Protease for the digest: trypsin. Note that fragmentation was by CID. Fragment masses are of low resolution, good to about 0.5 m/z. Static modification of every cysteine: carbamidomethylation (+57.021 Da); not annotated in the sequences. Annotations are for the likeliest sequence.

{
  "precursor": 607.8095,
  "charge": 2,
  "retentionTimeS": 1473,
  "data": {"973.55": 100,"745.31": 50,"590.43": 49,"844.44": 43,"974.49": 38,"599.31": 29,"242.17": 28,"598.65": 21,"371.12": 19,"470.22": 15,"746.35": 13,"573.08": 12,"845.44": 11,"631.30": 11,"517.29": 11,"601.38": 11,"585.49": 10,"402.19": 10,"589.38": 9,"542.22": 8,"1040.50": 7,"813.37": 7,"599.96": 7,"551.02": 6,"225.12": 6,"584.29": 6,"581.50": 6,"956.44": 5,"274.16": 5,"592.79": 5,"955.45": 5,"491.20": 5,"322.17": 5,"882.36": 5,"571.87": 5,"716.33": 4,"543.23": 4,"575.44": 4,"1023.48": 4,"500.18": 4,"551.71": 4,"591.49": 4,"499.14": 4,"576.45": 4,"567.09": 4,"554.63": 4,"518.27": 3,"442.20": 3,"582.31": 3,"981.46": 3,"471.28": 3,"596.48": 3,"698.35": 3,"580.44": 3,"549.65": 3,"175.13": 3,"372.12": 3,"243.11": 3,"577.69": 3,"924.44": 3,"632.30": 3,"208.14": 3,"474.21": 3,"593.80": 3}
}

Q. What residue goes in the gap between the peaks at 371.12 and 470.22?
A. With a residue mass of 99.07, valine (V) matches the gap of 99.10.

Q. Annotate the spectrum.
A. y8 = 973.55; y6 = 745.31; y7 = 844.44; y8 isotope = 974.49; b2 = 242.17; parent-H2O++ = 598.65; b3 = 371.12; b4 = 470.22; y6 isotope = 746.35; y7 isotope = 845.44; y5 = 631.30; y4 = 517.29; y3 = 402.19; b9 = 1040.50; b7 = 813.37; b2-NH3 = 225.12; b5 = 584.29; y8-NH3 = 956.44; y2 = 274.16; y8-H2O = 955.45; b9-NH3 = 1023.48; y4-NH3 = 500.18; y4 isotope = 518.27; a4 = 442.20; b4 isotope = 471.28; b6 = 698.35; y1 = 175.13; b3 isotope = 372.12; b8-NH3 = 924.44; y5 isotope = 632.30

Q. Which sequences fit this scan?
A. LQEVNNDQVR
Probability: 99%

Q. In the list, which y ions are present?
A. y1, y2, y3, y4, y5, y6, y7 and y8.

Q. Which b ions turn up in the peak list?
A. b2, b3, b4, b5, b6, b7 and b9.

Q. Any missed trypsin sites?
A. Missed cleavages: none.

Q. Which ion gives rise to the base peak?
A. That's y8 at m/z 973.55, in other words the last 8 residues (EVNNDQVR), charge 1+.